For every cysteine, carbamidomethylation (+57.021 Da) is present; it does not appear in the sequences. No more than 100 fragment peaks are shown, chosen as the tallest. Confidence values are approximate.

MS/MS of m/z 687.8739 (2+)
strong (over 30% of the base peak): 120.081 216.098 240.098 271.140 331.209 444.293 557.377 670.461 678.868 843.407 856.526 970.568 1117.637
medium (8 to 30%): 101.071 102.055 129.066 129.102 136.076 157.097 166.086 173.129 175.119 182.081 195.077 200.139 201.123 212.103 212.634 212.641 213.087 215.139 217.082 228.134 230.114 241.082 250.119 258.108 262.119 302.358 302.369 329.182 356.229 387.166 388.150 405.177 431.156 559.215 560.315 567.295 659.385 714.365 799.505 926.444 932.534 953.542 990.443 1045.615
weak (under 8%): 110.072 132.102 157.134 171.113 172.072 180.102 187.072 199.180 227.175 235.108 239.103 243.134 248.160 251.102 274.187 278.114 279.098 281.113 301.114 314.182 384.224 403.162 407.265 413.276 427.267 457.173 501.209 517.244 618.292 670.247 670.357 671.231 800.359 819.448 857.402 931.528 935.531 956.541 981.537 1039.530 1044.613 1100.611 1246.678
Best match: QEFNGELILGVR
Probability: 0.99
Elemental formula: C61H99N17O19
Monoisotopic mass: 1373.7303 Da
Precursor error: +2.1 ppm
Share of listed intensity explained: 58%
Cleavages seen: 11 of 11
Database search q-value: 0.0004
Order taken from the database: none
Assigned peaks:
y1 +R: 175.119
y2 +V: 274.187
y3 +G: 331.209
y4 +L: 444.293
y5 +I: 557.377
y6 +L: 670.461
y7 +E: 799.505
y8 +G: 856.526
y9 +N: 970.568
y10 +F: 1117.637
y11 +E: 1246.678
b2 +QE: 258.108
b3 +F: 405.177
y3-NH3: 314.182
y4-NH3: 427.267
y9-NH3: 953.542
y10-NH3: 1100.611
b2-H2O: 240.098
b2-NH3: 241.082
b3-H2O: 387.166
b3-NH3: 388.150
b4-H2O: 501.209
b5-NH3: 559.215
b7-H2O: 800.359
a1: 101.071
a2: 230.114
p-H2O^2: 678.868
internal-GV-CO: 129.102
internal-GV: 157.097
internal-LG: 171.113
internal-NG: 172.072
internal-GE: 187.072
internal-LI-CO: 199.180
internal-EL-CO: 215.139
internal-LI: 227.175
internal-EL: 243.134
internal-FN: 262.119
internal-NGE: 301.114
imm. E: 102.055
imm. F: 120.081

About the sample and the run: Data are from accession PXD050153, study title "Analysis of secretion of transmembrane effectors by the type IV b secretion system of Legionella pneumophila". Species sampled: Legionella pneumophila. Proteolytic enzyme: trypsin. Precursors were fragmented using HCD; instrument: Q Exactive.